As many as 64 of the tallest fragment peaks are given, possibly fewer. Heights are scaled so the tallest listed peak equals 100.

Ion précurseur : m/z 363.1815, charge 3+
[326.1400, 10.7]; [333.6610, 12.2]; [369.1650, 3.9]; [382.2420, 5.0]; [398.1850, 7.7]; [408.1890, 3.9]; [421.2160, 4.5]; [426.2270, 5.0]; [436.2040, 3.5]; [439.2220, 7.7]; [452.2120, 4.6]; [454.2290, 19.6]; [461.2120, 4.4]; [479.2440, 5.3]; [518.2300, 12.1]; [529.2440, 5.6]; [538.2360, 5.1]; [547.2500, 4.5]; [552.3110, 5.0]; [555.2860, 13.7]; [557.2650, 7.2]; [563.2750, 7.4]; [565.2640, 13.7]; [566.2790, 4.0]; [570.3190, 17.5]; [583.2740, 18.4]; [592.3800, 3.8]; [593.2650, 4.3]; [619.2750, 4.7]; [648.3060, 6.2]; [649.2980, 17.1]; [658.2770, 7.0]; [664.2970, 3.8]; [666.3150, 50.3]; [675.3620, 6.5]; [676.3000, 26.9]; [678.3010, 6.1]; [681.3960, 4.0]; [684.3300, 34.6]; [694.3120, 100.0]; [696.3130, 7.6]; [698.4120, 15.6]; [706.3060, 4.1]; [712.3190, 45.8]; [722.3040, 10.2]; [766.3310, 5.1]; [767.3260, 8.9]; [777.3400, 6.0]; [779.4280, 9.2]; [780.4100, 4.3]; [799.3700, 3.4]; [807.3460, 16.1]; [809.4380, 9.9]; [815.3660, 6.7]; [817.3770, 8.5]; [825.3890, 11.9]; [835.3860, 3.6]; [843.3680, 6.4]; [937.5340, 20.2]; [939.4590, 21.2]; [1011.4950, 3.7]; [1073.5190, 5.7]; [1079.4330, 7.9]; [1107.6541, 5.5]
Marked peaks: y3 +HIL = 382.24 | y5 +TS = 570.32 | y6 +K = 698.41 | b4 = 518.23 | b5 +T = 619.28 | b6 +S = 706.31 | b7 +H = 843.37 | y5-18 = 552.31 | y6-17 = 681.40 | y7-18 = 809.44 | a7 = 815.37
Rank 1: MEEKTSHIL
Est. probability: 0.99
Mods: none
Elemental formula: C46H78N12O16S
Matched intensity: 12%
Protein's organism: Homo sapiens

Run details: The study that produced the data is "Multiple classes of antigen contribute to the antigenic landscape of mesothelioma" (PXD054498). organism=Homo sapiens. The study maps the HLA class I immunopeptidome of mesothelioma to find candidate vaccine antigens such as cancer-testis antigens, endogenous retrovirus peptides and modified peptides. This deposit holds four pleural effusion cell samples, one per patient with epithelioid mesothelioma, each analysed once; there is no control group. Sample conditions: material: pleural effusion cells; clinical group: epithelioid malignant pleural mesothelioma; extract: HLA class I peptides (W6/32 immunoprecipitation). The peptides went into the measurement without being digested by a protease. Instrument of acquisition: Bruker Daltonics timsTOF series.